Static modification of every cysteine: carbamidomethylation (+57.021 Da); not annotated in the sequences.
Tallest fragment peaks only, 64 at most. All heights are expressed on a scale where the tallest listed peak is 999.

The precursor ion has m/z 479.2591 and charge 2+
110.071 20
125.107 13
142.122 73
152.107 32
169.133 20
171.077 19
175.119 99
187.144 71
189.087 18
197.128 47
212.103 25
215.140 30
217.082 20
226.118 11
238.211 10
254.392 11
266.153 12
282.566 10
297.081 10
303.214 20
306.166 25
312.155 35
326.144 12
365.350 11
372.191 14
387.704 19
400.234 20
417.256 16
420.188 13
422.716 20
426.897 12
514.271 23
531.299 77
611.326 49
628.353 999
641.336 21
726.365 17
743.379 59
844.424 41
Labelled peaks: 175.119 -> y1 +R, 303.214 -> y2 +K, 417.256 -> y3 +N, 531.299 -> y4 +N, 266.153 -> y4(2+), 628.353 -> y5 +P, 743.379 -> y6 +D, 372.191 -> y6(2+), 844.424 -> y7 +T, 422.716 -> y7(2+), 215.140 -> b2 +LT, 400.234 -> y3-NH3, 514.271 -> y4-NH3, 611.326 -> y5-NH3, 306.166 -> y5-NH3(2+), 197.128 -> b2-H2O, 312.155 -> b3-H2O, 187.144 -> a2, 189.087 -> internal TD-CO, 212.103 -> internal PN, 217.082 -> internal TD, 326.144 -> internal PNN
Peptide candidates:
1. LTDPNNKR | confident
Chemical formula: C39H68N14O14
Precursor mass error: -0.3 ppm
Intensity explained: 84%
Cleavages seen: 7 of 7
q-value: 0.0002

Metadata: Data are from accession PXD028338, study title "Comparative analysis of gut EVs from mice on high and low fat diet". The sample was sourced from Mus musculus. The sample was digested using trypsin. What were the spectra measured on? Q Exactive HF.